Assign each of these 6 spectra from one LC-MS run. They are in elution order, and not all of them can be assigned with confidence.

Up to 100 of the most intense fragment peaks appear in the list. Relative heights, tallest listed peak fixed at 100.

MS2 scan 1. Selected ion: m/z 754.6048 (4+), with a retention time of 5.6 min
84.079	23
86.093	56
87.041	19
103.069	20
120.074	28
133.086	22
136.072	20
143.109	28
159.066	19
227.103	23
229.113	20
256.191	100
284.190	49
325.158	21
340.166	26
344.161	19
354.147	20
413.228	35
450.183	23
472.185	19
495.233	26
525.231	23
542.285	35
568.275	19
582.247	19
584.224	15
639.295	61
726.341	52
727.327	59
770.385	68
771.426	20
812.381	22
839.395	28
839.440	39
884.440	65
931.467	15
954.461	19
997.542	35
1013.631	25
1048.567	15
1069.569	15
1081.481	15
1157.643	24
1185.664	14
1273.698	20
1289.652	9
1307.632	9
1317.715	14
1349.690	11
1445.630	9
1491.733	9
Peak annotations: Imm-K-NH3 (84.079), b2 (284.190), b3 (413.228), b4 (542.285), y6 (639.295), y7 (726.341), b6 (770.385), y8 (839.440), b7 (884.440), b8 (997.542), y10-NH3 (1081.481)
Putative peptide: [Carbamidomethyl]-LLEELDNIANTTSFNGQQMLSGSFSNK
Confidence: 0.40

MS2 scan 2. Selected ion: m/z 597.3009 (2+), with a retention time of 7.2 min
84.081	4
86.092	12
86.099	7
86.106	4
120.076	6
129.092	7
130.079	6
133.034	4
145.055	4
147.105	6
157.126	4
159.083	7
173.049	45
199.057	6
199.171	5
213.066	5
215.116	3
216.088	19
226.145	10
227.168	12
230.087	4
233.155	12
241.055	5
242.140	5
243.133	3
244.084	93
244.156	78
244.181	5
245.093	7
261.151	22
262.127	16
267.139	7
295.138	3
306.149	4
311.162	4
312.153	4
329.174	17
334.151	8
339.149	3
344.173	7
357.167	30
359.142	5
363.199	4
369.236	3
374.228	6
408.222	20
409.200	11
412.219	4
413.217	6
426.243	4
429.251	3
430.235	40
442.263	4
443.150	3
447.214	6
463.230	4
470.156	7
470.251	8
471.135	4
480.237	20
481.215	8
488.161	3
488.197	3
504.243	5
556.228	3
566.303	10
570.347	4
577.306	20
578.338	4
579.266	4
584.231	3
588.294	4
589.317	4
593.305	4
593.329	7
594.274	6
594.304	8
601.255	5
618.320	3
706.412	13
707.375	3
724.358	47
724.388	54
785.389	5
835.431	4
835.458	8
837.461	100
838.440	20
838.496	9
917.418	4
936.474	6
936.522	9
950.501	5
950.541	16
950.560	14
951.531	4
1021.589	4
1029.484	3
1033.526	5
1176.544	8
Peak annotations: Imm-K-NH3 (84.081), Imm-L/I (86.099), y3 (409.200), y4-NH3 (463.230), y4 (480.237), precursor-H2O^2+ (588.294), b7 (785.389), y8 (950.501), b9-H2O (1029.484)
Putative peptide: KDLLEN[Deamidated]AFDK
Confidence: 0.20
Not ruled out: EIDKNPTTFK selected as M+1, probability 0.10; KDLLENAFDK selected as M+1, probability 0.05

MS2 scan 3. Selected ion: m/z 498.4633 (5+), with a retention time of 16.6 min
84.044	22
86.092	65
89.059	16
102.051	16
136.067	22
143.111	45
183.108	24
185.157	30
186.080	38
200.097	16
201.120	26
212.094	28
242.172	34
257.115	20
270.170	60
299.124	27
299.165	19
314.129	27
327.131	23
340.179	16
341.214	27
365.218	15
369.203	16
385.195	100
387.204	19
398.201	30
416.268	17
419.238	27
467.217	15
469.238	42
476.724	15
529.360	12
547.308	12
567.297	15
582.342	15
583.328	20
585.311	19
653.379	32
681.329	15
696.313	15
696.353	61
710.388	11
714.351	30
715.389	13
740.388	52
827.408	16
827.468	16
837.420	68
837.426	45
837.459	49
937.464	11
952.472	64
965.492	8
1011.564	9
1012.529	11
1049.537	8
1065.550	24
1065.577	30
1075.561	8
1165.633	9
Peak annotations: Imm-E-H2O (84.044), Imm-E (102.051), a1 (143.111), b2 (270.170), internal-IAN (299.165), internal-QVI (341.214), internal-PSAL (369.203), b3 (385.195), y3 (398.201), y8^2+ (419.238), y4 (469.238), y9^2+ (476.724), b5-H2O (567.297), y5 (582.342), b5 (585.311), y6 (653.379), b6-H2O (696.353), b6 (714.351), y7 (740.388), b7 (827.468), y8 (837.459), y9 (952.472), b9 (1011.564), y10 (1065.577)
Putative peptide: [Carbamidomethyl]-IVDLSEIIANAQVIDPSALAHNK
Confidence: 0.70

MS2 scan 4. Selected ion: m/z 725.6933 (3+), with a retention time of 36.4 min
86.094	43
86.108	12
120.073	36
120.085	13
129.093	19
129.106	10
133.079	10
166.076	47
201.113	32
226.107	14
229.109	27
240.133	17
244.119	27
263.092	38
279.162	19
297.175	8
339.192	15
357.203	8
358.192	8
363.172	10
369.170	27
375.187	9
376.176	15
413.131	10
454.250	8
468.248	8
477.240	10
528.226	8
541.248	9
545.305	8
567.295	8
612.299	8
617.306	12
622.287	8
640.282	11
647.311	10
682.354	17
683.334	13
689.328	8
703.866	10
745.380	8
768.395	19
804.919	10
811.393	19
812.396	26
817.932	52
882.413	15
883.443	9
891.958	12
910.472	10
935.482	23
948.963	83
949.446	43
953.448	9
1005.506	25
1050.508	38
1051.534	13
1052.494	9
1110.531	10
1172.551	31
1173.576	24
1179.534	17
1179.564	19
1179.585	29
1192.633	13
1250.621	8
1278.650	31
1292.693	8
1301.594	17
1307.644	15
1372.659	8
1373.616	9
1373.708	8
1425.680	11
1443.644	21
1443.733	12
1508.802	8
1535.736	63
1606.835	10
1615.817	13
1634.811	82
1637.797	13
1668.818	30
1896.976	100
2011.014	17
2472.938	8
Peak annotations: Imm-L/I (86.094), b2 (229.109), internal-PAA (240.133), y2 (279.162), b3-H2O (339.192), b3 (357.203), internal-PAAE (369.170), y3-H2O (376.176), b4 (454.250), internal-PDRV (468.248), y4 (541.248), internal-PDRVVD (682.354), b13^2+ (703.866), b14^2+ (768.395), b15^2+ (817.932), b16-H2O^2+ (882.413), b17^2+ (948.963), b18^2+ (1005.506), b11 (1192.633), b14 (1535.736), a15 (1606.835), b15 (1634.811), b17 (1896.976)
Putative peptide: IDKPAAEPDRVVDEVFDLF
Confidence: 0.99
Precursor mass error: -14.5 ppm | Backbone bonds with an ion: 9 of 18 | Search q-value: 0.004 | Organism: Helicobacter pylori | Termini: one end was not made by the enzyme

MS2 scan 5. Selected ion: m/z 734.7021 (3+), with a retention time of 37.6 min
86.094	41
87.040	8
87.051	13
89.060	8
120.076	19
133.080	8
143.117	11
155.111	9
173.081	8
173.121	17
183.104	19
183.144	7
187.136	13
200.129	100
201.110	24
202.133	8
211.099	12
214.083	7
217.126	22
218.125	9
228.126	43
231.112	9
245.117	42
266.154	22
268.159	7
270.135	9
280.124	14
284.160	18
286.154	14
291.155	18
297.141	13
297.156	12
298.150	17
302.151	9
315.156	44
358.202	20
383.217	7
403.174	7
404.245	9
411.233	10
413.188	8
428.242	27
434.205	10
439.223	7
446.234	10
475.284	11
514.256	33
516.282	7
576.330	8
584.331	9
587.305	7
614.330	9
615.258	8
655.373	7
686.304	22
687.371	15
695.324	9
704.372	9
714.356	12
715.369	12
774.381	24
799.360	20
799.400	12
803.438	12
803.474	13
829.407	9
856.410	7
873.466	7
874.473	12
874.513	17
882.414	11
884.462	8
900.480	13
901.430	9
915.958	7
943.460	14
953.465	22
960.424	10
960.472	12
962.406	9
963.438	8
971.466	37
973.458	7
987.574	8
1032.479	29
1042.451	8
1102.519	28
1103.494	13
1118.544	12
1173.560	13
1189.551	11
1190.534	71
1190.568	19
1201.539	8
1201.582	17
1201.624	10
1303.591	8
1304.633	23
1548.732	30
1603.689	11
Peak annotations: nothing assigned
Putative peptide: none found

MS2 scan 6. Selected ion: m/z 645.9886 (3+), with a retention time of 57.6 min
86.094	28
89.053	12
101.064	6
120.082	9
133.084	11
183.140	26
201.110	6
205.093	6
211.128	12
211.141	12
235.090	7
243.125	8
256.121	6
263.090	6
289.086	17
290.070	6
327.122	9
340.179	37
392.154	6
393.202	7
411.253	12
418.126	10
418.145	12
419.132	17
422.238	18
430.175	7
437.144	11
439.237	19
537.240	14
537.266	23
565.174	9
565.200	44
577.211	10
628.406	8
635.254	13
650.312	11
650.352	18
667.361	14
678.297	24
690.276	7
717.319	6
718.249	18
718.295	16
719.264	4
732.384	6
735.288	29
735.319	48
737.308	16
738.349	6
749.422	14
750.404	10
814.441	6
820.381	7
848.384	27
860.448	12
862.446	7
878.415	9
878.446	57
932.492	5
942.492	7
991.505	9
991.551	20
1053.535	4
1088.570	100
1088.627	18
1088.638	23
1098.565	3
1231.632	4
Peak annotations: Imm-L/I (86.094), Imm-F (120.082), b2 (289.086), b3 (418.145), internal-C[Carbamidomethyl]EF-H2O (419.132), y3 (422.238), internal-C[Carbamidomethyl]EF (437.144), y4 (537.266), b4 (565.200), y5 (650.352), internal-PLEVLD (667.361), b5 (678.297), b6-H2O (717.319), y6-NH3 (732.384), b6 (735.319), y6 (749.422), b7 (848.384), y7-H2O (860.448), y7 (878.446), y8 (991.551), y9 (1088.627)
Putative peptide: [Carbamidomethyl]-AC[Carbamidomethyl]EFLGIPLEVLDFQK
Confidence: 0.75

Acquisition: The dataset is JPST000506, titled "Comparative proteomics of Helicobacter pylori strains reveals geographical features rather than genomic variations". Conditions of this sample: organism: Helicobacter pylori. Peptides were produced with trypsin as the protease.